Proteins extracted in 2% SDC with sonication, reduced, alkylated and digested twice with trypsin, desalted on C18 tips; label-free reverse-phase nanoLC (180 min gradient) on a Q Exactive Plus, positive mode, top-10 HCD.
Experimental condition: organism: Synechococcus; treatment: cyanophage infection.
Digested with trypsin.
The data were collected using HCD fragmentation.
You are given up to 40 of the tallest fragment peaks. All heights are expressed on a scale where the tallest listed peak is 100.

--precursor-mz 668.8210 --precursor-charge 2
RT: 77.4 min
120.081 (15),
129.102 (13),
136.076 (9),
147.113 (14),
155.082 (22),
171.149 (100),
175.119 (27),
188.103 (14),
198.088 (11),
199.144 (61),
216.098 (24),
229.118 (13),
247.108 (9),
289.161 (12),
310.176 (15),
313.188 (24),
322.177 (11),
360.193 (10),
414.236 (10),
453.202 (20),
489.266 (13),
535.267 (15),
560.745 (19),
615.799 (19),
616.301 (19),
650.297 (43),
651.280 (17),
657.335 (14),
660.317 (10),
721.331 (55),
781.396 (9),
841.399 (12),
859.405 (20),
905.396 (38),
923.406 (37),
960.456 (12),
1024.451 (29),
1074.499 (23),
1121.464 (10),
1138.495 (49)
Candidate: VVNTW[+15.9949]ADM[+15.9949]VNR
Probability correct: 90%
Modified residues: oxidation on W5 and oxidation on M8
Molecular formula: C56H89N17O19S
Calculated mass: 1335.6241 Da
Bond coverage: 8 of 10
Order not fixed by the main ion series: M8-V9
Annotated peaks: 175.119 (y1), 289.161 (y2), 535.267 (y4), 650.297 (y5), 721.331 (y6), 923.406 (y7), 1024.451 (y8), 1138.495 (y9), 199.144 (b2), 313.188 (b3), 414.236 (b4), 657.335 (y6-CH4SO), 859.405 (y7-CH4SO), 905.396 (y7-H2O), 453.202 (y7-H2O(2+)), 960.456 (y8-CH4SO), 1074.499 (y9-CH4SO), 1121.464 (y9-NH3), 560.745 (y9-H2O(2+)), 171.149 (a2), 188.103 (internal-NT-CO), 198.088 (internal-NT-H2O), 216.098 (internal-NT)